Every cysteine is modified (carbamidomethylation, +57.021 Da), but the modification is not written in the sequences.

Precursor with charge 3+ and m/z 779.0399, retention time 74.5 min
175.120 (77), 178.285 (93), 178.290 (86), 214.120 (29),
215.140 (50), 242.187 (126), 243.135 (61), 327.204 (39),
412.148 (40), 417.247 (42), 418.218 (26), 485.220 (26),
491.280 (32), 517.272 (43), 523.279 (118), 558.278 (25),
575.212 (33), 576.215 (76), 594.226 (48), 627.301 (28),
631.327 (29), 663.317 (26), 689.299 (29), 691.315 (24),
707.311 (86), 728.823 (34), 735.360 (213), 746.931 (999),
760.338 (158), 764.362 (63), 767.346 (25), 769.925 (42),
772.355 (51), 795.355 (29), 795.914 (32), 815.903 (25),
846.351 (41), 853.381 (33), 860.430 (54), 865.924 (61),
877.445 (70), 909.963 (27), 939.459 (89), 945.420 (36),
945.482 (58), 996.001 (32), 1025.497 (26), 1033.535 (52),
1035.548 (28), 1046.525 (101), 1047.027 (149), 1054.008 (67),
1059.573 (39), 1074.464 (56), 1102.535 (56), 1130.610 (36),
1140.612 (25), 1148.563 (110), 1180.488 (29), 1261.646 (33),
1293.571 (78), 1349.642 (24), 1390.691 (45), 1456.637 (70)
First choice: MPGCAVTEVEIDGVLHEYSTK
Assignment confidence: almost certain, 99%
Mods: only the fixed ones; Chemical formula: C100H159N25O35S2; Monoisotopic mass: 2334.0872 Da; Precursor error: +4.6 ppm; Matched intensity: 25%; Bonds covered: 14 of 20; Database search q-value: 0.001; From protein: DNA-directed RNA polymerase subunit alpha (rpoA, P0A7Z6); Residues: 51-71; Observed mass: 2334.098 Da; Specificity: one end was not made by the enzyme; Stretches of unproven order: T7-E8, G13-V14, E17-K21
Peak labels: 627.301: y5; 764.362: y6; 877.445: y7; 1033.535: y9; 517.272: y9^2+; 1148.563: y10; 1261.646: y11; 631.327: y11^2+; 1390.691: y12; 860.430: y15^2+; 909.963: y16^2+; 945.482: y17^2+; 1025.497: y18^2+; 1054.008: y19^2+; 1102.535: y20^2+; 735.360: y20^3+; 846.351: b8; 945.420: b9; 1074.464: b10

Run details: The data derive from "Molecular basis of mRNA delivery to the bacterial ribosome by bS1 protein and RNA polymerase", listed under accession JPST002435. Species sampled: Escherichia coli. The study examines how the 30S ribosomal subunit is recruited to mRNAs by ribosomal protein bS1 and RNA polymerase, combining cryo-EM, single-molecule fluorescence and whole-cell cross-linking mass spectrometry. These runs are peptide size-exclusion fractions of one cross-linked E. coli sample enriched by RNA polymerase (RpoB) pull-down, each injected once or twice. Sample details: fraction: peptide SEC fraction 9. Proteins were cut into peptides with trypsin. Spectra were recorded on Orbitrap Fusion Lumos using HCD fragmentation.